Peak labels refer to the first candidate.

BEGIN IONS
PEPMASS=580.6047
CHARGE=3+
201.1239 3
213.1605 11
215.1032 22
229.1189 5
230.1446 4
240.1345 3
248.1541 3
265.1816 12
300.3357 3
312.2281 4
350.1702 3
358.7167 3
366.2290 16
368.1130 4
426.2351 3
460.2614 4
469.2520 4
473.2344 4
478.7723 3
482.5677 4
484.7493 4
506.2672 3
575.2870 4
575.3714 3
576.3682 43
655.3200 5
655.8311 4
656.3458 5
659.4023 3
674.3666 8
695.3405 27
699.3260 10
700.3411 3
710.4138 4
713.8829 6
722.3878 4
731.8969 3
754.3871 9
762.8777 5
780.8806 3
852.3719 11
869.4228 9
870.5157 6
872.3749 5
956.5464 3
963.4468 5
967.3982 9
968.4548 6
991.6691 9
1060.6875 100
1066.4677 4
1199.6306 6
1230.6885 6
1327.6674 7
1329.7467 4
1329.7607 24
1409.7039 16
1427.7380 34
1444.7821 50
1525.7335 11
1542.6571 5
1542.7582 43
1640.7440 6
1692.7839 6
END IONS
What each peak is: 265.18 -> y2 +NK(+4); 366.23 -> y3 +T; 576.37 -> y5 +PL; 484.75 -> y9^2+; 1525.73 -> y13; 1640.74 -> y14 +D; 215.10 -> b2 +VD; 248.15 -> y2-17; 659.40 -> y6-98; 358.72 -> y7-98^2+; 1199.63 -> y11-98; 1427.74 -> y13-98; 1542.76 -> y14-98; 674.37 -> b6-98; 852.37 -> b7-17; 1066.47 -> b10-98; 426.24 -> int. PLTN; 506.27 -> int. DVER(+6)
Hits:
1. VDVER(+6)S(ph)PGGT(ph)PLTNK(+4) - confident
Calculated mass: 1738.7937 Da; Bond coverage: 6 of 14; Protein match: Proline-rich protein 11 (PRR11, Q96HE9); Location: 302-316; Organism: Homo sapiens; Measured neutral mass: 1738.792 Da; Order taken from the database: V3-S6, P7-T10, P11-L12, N14-K15

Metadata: Sample species: Homo sapiens. SDS/TCEP lysis, SP3 digestion with Lys-C/trypsin, TiO2 then Fe-NTA phosphopeptide enrichment, high-pH C18 fractionation into 12 concatenated fractions; SILAC (light/medium/heavy) analysed on Q Exactive HF-X. For digestion, trypsin was used. These spectra were measured on Q Exactive HF-X. Fragment peaks have been charge-reduced to 1+ wherever their charge could be determined.